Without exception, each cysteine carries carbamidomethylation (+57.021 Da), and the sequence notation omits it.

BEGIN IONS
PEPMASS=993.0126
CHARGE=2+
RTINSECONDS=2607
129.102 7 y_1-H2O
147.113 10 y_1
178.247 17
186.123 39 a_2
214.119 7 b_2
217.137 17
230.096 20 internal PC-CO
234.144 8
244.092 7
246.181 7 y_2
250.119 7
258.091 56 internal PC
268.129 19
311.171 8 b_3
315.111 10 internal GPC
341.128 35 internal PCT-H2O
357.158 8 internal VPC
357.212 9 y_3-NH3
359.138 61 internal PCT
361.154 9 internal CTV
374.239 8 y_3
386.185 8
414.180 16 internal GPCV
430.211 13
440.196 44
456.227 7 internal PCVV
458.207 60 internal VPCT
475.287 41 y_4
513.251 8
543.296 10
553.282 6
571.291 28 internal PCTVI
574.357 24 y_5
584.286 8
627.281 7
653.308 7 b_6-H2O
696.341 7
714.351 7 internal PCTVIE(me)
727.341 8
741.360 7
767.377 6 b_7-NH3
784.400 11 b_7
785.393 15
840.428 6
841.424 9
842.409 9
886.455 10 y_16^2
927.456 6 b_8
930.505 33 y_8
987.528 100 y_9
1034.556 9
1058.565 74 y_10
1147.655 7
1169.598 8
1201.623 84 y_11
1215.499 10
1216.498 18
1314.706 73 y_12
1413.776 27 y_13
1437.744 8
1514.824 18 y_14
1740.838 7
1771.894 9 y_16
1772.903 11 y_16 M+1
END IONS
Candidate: NVPCTVIE(me)AGPCVVTQVK (0.90)
Modified residues: methylation on E8 | Precursor mass error: -0.8 ppm | Backbone bonds with an ion: 14 of 17 | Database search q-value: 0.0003 | Source protein: Large ribosomal subunit protein uL3 (rplC, A0A0S3UJT6)

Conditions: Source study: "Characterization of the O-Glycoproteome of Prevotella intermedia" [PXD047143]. Sample from Prevotella intermedia ATCC 25611 = DSM 20706. Recorded for this sample: strain: ATCC 25611. Cleavage enzyme: trypsin. The instrument used was Orbitrap Fusion Lumos.